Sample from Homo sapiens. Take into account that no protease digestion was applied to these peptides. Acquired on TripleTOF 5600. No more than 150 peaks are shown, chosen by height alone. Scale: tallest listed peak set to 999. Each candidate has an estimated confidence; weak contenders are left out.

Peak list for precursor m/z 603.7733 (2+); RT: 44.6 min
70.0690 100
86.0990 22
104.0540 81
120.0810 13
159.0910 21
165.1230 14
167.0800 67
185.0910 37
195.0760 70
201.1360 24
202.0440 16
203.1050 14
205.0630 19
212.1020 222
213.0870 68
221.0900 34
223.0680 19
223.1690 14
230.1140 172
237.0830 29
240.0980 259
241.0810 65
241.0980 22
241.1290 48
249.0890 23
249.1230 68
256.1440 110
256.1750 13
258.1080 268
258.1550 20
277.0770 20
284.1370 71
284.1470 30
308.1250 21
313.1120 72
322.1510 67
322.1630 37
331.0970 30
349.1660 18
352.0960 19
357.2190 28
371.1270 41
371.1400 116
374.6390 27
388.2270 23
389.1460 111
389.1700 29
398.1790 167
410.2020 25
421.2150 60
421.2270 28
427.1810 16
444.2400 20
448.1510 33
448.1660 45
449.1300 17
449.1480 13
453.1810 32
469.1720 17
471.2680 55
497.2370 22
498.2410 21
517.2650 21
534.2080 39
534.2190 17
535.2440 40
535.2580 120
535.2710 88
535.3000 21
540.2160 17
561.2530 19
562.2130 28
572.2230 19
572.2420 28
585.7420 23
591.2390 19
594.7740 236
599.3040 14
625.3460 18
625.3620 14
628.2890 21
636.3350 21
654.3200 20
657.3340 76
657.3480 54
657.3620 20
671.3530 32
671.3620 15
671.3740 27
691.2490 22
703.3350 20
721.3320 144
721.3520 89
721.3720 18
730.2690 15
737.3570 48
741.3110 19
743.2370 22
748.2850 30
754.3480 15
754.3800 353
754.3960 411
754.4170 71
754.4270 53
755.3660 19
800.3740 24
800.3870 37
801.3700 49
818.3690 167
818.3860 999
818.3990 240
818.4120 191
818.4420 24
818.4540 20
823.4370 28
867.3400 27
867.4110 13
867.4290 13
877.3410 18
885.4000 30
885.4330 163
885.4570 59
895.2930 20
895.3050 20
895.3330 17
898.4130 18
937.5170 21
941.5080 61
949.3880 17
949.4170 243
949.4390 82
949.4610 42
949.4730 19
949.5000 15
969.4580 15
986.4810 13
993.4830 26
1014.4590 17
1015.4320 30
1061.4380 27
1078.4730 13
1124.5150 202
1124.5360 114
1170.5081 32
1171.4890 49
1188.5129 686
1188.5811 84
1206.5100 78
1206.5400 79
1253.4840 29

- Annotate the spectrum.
  y2 (322.1510), y3 (421.2270), y4 (535.2710), y5 (721.3520), y6 (818.3990), y7 (949.4390), y8 (1078.4730), b2 (258.1080), b3 (389.1460), b7 (885.4000), y2-CH4SO (258.1550), y3-CH4SO (357.2190), y4-CH4SO (471.2680), y5-CH4SO (657.3480), y6-CH4SO (754.3960), y6-NH3 (801.3700), y7-CH4SO (885.4330), y8-NH3 (1061.4380), b2-H2O (240.0980), b2-NH3 (241.0810), b3-H2O (371.1400), b4-NH3 (469.1720), b7-H2O (867.4110), a2 (230.1140), p-H2O^2 (594.7740), p (1206.5400), int. PWN (398.1790), imm(M) (104.0540), imm(W) (159.0910), b2-H2O 13C (241.0980)

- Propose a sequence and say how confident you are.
  QEMPWNVRM[Oxidation] (prob. 99%)

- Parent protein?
  Germinal center-associated signaling and motility protein (GCSAM, Q8N6F7), residues 16 to 24.

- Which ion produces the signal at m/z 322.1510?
  m/z 322.1510 represents y2, namely the last 2 residues (RM), charge 1+.

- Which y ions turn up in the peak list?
  y2, y3, y4, y5, y6, y7 and y8.

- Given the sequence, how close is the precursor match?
  -0.1 ppm, based on a calculated m/z of 603.7734.